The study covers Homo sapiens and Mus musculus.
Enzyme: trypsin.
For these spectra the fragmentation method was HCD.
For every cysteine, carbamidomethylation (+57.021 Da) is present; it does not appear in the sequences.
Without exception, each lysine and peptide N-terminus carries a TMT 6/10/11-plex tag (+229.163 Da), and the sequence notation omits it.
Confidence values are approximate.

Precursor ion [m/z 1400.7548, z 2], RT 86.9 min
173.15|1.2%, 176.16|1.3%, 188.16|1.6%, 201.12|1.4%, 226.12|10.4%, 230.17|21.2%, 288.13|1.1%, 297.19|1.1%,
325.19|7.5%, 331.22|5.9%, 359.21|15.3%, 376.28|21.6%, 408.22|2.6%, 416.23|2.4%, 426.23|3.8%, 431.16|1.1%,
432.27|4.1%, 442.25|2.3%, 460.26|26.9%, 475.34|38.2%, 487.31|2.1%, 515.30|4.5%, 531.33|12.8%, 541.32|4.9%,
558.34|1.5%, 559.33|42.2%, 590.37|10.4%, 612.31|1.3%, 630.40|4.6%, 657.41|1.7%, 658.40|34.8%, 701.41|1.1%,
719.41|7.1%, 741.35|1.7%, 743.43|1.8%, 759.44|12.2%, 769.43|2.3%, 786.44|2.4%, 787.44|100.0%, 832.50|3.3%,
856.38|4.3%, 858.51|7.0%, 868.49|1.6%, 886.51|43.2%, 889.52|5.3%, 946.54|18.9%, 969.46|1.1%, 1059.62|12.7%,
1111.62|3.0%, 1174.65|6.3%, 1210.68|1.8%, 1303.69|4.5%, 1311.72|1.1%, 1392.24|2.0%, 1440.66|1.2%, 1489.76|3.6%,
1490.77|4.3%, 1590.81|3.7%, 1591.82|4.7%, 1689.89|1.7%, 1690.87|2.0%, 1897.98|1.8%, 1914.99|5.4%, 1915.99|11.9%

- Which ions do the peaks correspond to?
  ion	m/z
y1 +K	376.28
y2 +V	475.34
y3 +D	590.37
y4 +E	719.41
y5 +L	832.50
y6 +G	889.52
y7 +G	946.54
y8 +I	1059.62
y9 +D	1174.65
y10 +E	1303.69
y11 +W	1489.76
y12 +T	1590.81
y13 +V	1689.89
y15 +PQ	1914.99
b1 +E	359.21
b2 +T	460.26
b3 +V	559.33
b4 +V	658.40
b5 +E	787.44
b6 +V	886.51
b8 +PQ	1111.62
b9 +V	1210.68
b10 +T	1311.72
y4-H2O	701.41
y15-NH3	1897.98
b2-H2O	442.25
b3-H2O	541.32
b5-H2O	769.43
b6-H2O	868.49
a1	331.22
a2	432.27
a3	531.33
a4	630.40
a5	759.44
a6	858.51
precursor-NH3²⁺	1392.24
int. TV	201.12
int. PQ	226.12
int. TW	288.13
int. VPQ	325.19
int. PQVT	426.23
int. WED	431.16
int. PQVTW	612.31
int. PQVTWE	741.35
tag ion	230.17
y11+i	1490.77
y12+i	1591.82
y15+i	1915.99

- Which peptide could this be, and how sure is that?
  ETVVEVPQVTWEDIGGLEDVK
Posterior probability: 0.99